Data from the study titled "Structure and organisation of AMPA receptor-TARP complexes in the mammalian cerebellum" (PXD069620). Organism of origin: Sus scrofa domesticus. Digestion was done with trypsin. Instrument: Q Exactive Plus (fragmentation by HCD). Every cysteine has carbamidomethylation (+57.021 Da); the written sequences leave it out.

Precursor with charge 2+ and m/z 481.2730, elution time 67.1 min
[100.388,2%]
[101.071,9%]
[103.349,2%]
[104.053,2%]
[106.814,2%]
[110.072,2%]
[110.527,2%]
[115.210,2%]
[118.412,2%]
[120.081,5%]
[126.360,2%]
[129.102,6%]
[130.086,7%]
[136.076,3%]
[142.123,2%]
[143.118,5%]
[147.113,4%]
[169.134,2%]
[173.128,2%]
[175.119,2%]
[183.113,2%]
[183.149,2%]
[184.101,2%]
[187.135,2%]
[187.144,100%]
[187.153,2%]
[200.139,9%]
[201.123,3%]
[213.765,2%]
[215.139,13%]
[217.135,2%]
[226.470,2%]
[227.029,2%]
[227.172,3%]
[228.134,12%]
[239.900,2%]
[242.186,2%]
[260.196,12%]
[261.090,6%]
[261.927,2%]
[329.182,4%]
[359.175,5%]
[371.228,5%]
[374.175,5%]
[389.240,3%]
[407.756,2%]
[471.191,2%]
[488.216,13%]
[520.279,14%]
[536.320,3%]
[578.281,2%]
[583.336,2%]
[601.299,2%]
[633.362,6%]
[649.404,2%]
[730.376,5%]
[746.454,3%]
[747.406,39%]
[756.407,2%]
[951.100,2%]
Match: TINIMELK
Estimated probability: 99%
Formula: C42H76N10O13S; Calculated monoisotopic mass: 960.5314 Da; Precursor error: +0.0 ppm; Intensity explained: 75%; Backbone bonds with an ion: 6 of 7; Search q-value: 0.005; Protein: Glutamate receptor (GRIA2, A0A4X1U552); Location: 372-379; Cleavage: one end was not made by the enzyme
Annotated peaks: 104.053 Imm-M; 129.102 y1-H2O; 130.086 y1-NH3; 147.113 y1; 187.144 a2; 200.139 int(IN-CO); 215.139 b2; 228.134 int(IN); 242.186 y2-H2O; 260.196 y2; 261.090 int(ME); 329.182 b3; 359.175 int(NIM); 371.228 y3-H2O; 374.175 int(IME); 389.240 y3; 488.216 int(NIME); 520.279 y4; 633.362 y5; 730.376 y6-NH3; 747.406 y6